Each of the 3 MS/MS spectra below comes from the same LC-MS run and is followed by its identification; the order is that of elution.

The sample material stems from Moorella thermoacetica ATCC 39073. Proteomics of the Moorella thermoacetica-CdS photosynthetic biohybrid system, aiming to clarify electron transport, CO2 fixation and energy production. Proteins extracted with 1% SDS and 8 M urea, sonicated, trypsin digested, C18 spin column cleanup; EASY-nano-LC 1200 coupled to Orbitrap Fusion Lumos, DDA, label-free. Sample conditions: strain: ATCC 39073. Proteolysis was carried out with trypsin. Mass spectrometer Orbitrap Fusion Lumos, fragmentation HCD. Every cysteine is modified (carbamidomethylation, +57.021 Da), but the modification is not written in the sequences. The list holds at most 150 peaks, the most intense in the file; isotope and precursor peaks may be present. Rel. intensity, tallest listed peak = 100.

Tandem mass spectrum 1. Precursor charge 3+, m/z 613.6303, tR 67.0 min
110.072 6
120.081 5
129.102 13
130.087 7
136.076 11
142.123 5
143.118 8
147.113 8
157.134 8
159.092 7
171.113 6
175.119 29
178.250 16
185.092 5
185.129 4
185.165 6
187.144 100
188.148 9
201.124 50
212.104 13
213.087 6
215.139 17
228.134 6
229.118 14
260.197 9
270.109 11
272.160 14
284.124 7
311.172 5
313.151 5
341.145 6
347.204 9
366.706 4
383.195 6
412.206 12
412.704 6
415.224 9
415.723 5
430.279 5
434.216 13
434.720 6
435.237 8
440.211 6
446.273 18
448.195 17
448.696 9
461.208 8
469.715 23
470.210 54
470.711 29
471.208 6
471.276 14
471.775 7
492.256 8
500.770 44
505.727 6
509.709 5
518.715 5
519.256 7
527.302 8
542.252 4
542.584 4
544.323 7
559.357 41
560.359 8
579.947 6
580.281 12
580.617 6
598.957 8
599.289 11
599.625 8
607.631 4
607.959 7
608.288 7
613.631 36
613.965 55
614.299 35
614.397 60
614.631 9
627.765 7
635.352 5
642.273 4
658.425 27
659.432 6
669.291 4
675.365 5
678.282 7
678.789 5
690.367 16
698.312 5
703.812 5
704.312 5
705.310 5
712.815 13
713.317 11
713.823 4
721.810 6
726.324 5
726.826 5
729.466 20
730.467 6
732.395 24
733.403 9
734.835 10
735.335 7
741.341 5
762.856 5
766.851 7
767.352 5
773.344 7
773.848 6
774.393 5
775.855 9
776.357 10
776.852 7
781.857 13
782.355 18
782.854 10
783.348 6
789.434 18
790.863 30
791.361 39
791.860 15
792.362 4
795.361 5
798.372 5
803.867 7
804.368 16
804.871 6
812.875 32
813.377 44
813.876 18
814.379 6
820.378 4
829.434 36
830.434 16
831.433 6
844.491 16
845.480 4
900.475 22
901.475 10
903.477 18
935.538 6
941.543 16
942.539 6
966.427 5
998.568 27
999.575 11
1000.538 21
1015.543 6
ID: TIGVLTSGGDAPGMNAAIR plus a calcium ion in place of two protons (+37.947 Da), site not determined
Probability correct: 0.90
Labelled peaks: y1 = 175.119 | y4 = 430.279 | y5 = 544.323 | y6 = 675.365 | y7 = 732.395 | y8 = 829.434 | y8^2+ = 415.224 | y9 = 900.475 | y13^2+ = 627.765 | y14^2+ = 678.282 | y15^2+ = 734.835 | y17^2+ = 812.875 | y17^3+ = 542.252 | y18^3+ = 579.947 | b2 = 215.139 | b3 = 272.160 | y5-NH3 = 527.302 | y10-NH3^2+ = 518.715 | y14-H2O^2+ = 669.291 | y15-NH3^2+ = 726.324 | y16-NH3^2+ = 775.855 | y17-H2O^2+ = 803.867 | y17-NH3^2+ = 804.368 | a2 = 187.144 | prec-H2O^3+ = 607.631 | prec-NH3^3+ = 607.959 | prec^3+ = 613.631 | a2 isotope = 188.148 | y8^2+ isotope = 415.723 | y17^3+ isotope = 542.584 | y18^3+ isotope = 580.281 | y18^3+ 2nd isotope = 580.617 | prec^3+ isotope = 613.965 | prec^3+ 2nd isotope = 614.299 | prec^3+ 3rd isotope = 614.631 | y14^2+ isotope = 678.789 | y15-NH3^2+ isotope = 726.826 | y7 isotope = 733.403 | y15^2+ isotope = 735.335 | y16-NH3^2+ isotope = 776.357 | y16-NH3^2+ 2nd isotope = 776.852 | y17-NH3^2+ isotope = 804.871 | y17^2+ isotope = 813.377 | y17^2+ 2nd isotope = 813.876 | y17^2+ 3rd isotope = 814.379 | y8 isotope = 830.434 | y8 2nd isotope = 831.433 | y9 isotope = 901.475

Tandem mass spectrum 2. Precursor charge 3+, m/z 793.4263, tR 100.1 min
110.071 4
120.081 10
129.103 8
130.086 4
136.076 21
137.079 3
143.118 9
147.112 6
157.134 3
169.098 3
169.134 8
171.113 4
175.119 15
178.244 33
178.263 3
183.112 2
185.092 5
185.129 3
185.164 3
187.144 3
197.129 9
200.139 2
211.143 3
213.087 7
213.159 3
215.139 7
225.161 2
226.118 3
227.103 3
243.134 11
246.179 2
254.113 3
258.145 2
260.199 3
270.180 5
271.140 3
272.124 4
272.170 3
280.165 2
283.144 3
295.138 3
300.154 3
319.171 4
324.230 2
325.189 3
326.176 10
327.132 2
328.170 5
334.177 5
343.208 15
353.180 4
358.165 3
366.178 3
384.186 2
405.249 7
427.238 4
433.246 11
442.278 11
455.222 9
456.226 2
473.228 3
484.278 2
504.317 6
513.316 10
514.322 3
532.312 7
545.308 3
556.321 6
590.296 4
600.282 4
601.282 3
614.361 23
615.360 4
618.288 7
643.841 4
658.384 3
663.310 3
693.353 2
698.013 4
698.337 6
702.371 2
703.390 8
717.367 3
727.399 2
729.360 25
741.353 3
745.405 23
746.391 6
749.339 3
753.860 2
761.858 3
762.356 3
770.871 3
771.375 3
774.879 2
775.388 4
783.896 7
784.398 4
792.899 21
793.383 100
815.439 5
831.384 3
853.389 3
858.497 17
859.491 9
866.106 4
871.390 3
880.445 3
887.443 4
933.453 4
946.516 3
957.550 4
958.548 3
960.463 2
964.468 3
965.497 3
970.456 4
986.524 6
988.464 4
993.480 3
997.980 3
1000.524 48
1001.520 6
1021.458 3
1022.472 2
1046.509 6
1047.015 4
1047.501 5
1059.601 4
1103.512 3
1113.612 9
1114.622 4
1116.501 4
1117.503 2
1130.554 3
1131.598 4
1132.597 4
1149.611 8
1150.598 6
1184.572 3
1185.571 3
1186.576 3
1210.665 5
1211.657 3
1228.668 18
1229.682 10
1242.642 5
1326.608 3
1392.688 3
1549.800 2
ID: VGLYVPGGTAAYPSSVLMTAVPAR isolated at M+1
Probability correct: 0.99
Mods: none | Share of listed intensity explained: 32%
Labelled peaks: y1 = 175.119 | y3 = 343.208 | y4 = 442.278 | y5 = 513.316 | y6 = 614.361 | y7 = 745.405 | y8 = 858.497 | y9 = 957.550 | y11 = 1131.598 | y12 = 1228.668 | b3 = 270.180 | b4 = 433.246 | b5 = 532.312 | b11 = 986.524 | b12 = 1149.611 | y3-NH3 = 326.176 | y7-H2O = 727.399 | y11-H2O = 1113.612 | y12-H2O = 1210.665 | a2 = 129.103 | a4 = 405.249 | a5 = 504.317 | internal PSS-H2O = 254.113 | internal PSS = 272.124 | internal GLY = 334.177 | internal PGGTA = 384.186 | internal PGGTAA = 455.222 | internal PSSVL = 484.278 | Imm-Y = 136.076 | Imm-Y isotope = 137.079 | internal PGGTAA isotope = 456.226 | y5 isotope = 514.322 | y6 isotope = 615.360 | y9 isotope = 958.548 | y11-H2O isotope = 1114.622 | y11 isotope = 1132.597 | y12 isotope = 1229.682

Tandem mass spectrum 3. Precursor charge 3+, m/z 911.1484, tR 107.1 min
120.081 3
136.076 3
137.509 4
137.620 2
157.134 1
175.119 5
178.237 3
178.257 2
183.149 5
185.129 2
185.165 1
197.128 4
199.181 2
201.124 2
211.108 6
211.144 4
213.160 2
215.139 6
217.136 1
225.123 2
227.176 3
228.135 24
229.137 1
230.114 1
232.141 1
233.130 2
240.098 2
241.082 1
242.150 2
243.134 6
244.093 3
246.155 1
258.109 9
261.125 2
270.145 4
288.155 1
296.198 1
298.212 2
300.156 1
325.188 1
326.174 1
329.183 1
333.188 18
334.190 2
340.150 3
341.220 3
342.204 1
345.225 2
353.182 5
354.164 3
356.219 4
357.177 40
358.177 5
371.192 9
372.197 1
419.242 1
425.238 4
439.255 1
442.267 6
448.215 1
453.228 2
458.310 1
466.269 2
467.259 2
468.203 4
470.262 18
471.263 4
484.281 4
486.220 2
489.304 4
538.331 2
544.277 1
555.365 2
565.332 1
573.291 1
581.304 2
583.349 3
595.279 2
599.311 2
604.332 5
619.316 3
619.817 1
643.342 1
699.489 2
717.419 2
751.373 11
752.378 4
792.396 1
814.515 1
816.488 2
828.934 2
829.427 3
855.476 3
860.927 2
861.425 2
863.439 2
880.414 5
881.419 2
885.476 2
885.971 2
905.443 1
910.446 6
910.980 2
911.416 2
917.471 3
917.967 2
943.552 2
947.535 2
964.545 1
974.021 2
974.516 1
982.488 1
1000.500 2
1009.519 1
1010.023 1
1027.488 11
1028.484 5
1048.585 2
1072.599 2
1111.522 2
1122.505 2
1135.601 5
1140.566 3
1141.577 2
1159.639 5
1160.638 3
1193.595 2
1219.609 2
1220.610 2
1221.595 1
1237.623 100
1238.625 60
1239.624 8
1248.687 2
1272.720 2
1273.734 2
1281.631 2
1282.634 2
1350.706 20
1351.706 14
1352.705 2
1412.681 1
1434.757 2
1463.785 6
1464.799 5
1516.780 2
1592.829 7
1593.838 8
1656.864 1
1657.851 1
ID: ELQDIIAILGM[Oxidation]DELSEEDKLIVAR isolated at M+2
Probability correct: 0.90
Mods: oxidation on M11 | Share of listed intensity explained: 14%
Labelled peaks: y1 = 175.119 | y2 = 246.155 | y3 = 345.225 | y4 = 458.310 | y6 = 699.489 | y7 = 814.515 | y8 = 943.552 | y9 = 1072.599 | y10 = 1159.639 | y11 = 1272.720 | y13 = 1516.780 | y15^2+ = 860.927 | y16^2+ = 917.471 | y17^2+ = 974.021 | y18^2+ = 1009.519 | b2 = 243.134 | b3 = 371.192 | b4 = 486.220 | b5 = 599.311 | b2-H2O = 225.123 | b3-H2O = 353.182 | b3-NH3 = 354.164 | b4-H2O = 468.203 | b5-H2O = 581.304 | b15-CH4SO = 1593.838 | a2 = 215.139 | b3 isotope = 372.197 | y15^2+ isotope = 861.425 | y16^2+ isotope = 917.967 | y17^2+ isotope = 974.516 | y18^2+ isotope = 1010.023 | y10 isotope = 1160.638 | y11 isotope = 1273.734